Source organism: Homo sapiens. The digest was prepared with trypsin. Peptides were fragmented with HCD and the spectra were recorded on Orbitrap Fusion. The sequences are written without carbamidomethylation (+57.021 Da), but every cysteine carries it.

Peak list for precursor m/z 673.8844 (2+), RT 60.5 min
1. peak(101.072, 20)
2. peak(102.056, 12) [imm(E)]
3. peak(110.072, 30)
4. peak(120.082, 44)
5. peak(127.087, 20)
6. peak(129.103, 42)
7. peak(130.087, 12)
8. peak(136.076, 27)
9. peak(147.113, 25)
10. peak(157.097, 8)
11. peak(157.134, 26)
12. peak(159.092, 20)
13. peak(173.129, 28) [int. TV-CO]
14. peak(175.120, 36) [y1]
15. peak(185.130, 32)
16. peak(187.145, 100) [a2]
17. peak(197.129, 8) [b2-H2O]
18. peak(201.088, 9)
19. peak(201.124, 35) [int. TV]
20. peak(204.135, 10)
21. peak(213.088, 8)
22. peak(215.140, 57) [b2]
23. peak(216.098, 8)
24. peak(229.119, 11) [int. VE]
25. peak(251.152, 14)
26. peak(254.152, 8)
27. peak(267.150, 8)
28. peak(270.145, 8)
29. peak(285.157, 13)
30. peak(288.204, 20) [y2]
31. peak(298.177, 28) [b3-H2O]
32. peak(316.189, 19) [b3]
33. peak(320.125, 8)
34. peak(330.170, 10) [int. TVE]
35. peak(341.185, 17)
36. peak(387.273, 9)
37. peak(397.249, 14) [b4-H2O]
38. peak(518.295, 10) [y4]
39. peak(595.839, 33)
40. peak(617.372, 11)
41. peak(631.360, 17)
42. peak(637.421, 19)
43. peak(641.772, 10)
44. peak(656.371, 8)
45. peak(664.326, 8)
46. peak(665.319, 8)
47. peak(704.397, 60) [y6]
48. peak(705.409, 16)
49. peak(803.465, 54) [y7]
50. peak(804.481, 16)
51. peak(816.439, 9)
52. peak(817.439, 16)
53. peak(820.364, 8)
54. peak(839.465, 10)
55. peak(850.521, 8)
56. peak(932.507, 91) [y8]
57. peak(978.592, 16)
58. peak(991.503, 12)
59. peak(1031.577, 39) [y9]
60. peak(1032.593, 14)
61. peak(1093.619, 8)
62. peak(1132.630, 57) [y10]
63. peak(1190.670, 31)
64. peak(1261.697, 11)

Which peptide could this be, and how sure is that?
TLTVEVSVETIR - 0.99

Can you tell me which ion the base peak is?
The peak at m/z 187.145 belongs to a2, i.e. the first 2 residues (TL), charge 1+, minus CO.

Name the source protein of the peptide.
BAG family molecular chaperone regulator 2 (BAG2, O95816), residues 91 to 102.

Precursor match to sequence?
The calculated m/z is 673.8799, so the error is +6.6 ppm.

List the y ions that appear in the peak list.
y1, y2, y4, y6, y7, y8, y9 and y10.